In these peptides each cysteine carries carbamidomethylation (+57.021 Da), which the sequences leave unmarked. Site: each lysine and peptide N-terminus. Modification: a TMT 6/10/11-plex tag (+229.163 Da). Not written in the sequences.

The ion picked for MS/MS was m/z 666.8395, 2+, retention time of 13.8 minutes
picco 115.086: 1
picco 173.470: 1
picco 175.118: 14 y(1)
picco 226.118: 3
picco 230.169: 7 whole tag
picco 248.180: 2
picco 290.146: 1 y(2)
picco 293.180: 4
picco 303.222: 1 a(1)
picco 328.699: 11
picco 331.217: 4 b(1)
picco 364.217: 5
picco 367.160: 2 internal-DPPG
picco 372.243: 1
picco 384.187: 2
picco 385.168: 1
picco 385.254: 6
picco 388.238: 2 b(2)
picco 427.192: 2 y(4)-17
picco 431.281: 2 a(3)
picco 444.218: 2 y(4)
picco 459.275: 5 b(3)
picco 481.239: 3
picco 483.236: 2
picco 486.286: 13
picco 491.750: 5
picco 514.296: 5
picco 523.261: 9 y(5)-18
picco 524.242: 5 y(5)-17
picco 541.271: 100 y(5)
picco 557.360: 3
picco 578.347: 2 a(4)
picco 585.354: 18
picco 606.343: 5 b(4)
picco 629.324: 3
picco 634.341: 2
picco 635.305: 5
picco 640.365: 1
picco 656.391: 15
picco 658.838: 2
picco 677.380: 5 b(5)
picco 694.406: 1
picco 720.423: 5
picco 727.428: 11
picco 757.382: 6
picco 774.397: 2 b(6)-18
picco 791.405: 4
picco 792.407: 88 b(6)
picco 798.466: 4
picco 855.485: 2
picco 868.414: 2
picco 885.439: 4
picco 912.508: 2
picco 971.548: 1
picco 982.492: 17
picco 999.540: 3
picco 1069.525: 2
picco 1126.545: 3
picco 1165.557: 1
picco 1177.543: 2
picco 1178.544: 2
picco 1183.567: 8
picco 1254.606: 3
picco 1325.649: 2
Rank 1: TGAFADPPGDR
Match confidence: high
Calculated monoisotopic mass: 1331.6673 Da
Bonds covered: 9 of 10
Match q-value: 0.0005
Protein: Kelch repeat-containing protein (CTHT_0037860, G0S878)
Stretches of unproven order: P8-G9

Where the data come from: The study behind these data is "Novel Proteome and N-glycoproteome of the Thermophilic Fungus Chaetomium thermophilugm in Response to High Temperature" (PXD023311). Origin (species): Thermochaetoides thermophila. Mycelium ground in liquid nitrogen, phenol extraction, trypsin digestion, TMT-10plex labelling, high-pH reversed-phase fractionation; HILIC glycopeptide enrichment with PNGase F deglycosylation; nanoLC-MS/MS data-dependent acquisition on Orbitrap. Sample conditions: strain: CGMCC 3.17990; material: mycelium; medium: CCM medium; time: 3 days growth; temperature: 30, 50 and 55 °C mixed in one TMT set; fraction: 8. Cleaved with trypsin. Recorded with HCD fragmentation (instrument: Q Exactive Plus).